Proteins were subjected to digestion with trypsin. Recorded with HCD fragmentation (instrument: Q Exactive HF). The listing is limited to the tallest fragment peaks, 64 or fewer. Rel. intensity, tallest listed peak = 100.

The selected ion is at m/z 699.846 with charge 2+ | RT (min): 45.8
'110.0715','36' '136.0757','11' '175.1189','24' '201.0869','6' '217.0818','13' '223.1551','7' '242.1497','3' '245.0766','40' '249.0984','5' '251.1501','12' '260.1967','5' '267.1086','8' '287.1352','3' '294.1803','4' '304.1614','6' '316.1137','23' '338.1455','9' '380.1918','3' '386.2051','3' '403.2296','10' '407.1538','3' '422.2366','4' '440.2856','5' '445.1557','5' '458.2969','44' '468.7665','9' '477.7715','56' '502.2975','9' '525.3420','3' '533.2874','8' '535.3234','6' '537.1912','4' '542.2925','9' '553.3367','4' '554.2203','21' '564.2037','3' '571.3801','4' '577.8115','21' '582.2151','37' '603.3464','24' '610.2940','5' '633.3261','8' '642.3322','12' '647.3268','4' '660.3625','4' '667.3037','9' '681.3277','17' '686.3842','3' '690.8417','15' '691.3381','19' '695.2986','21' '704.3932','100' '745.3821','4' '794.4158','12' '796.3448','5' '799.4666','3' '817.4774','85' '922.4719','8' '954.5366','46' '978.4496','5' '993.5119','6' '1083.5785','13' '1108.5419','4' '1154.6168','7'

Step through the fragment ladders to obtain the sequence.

Since the precursor at m/z 699.846 has charge 2+, its neutral mass is 1397.677 Da.

We read the y series from the C-terminus, starting from water plus a proton (19.018):
y1 175.1189: +156.1011 = R
y2 304.1614: +129.0425 = E
y3 403.2296: +99.0682 = V
y4 502.2975: +99.0679 = V
y5 603.3464: +101.0489 = T
y6 704.3932: +101.0468 = T
y7 817.4774: +113.0842 = L/I
y8 954.5366: +137.0592 = H
y9 1083.5785: +129.0419 = E
y10 1154.6168: +71.0383 = A
Final y -> MH+: 244.07 = a gap that fits D + E (order open)

The b-ion series, read from the N-terminus, with a start of 1.007 (one proton):
b2 245.0766: +244.0693 = a gap that fits D + E, or M(+15.99) + P (order open)
b3 316.1137: +71.0371 = A
b4 445.1557: +129.0420 = E
b5 582.2151: +137.0594 = H
b6 695.2986: +113.0835 = L/I
b7 796.3448: +101.0462 = T

These singly charged ions give only part of the sequence: (244.0693 Da)AEHLTTVVER. Leu and Ile weigh the same, so both are written L.

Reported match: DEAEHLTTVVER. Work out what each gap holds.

DE accounts for the 244.0693 gap (calc. 244.070).
The peptide's calculated mass is 1397.679 Da.

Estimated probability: 99%
Interpreted peaks: 175.1189 [y1], 304.1614 [y2], 403.2296 [y3], 502.2975 [y4], 603.3464 [y5], 704.3932 [y6], 817.4774 [y7], 954.5366 [y8], 477.7715 [y8²⁺], 1083.5785 [y9], 542.2925 [y9²⁺], 1154.6168 [y10], 577.8115 [y10²⁺], 642.3322 [y11²⁺], 245.0766 [b2], 316.1137 [b3], 445.1557 [b4], 582.2151 [b5], 695.2986 [b6], 796.3448 [b7], 287.1352 [y2-NH3], 386.2051 [y3-NH3], 686.3842 [y6-H2O], 799.4666 [y7-H2O], 468.7665 [y8-H2O²⁺], 533.2874 [y9-H2O²⁺], 633.3261 [y11-H2O²⁺], 564.2037 [b5-H2O], 978.4496 [b9-H2O], 217.0818 [a2], 554.2203 [a5], 667.3037 [a6], 690.8417 [precursor-H2O²⁺], 691.3381 [precursor-NH3²⁺], 201.0869 [int EA], 223.1551 [int HL-CO], 249.0984 [int EH-H2O], 251.1501 [int HL], 267.1086 [int EH], 338.1455 [int AEH], 380.1918 [int EHL], 110.0715 [Imm-H]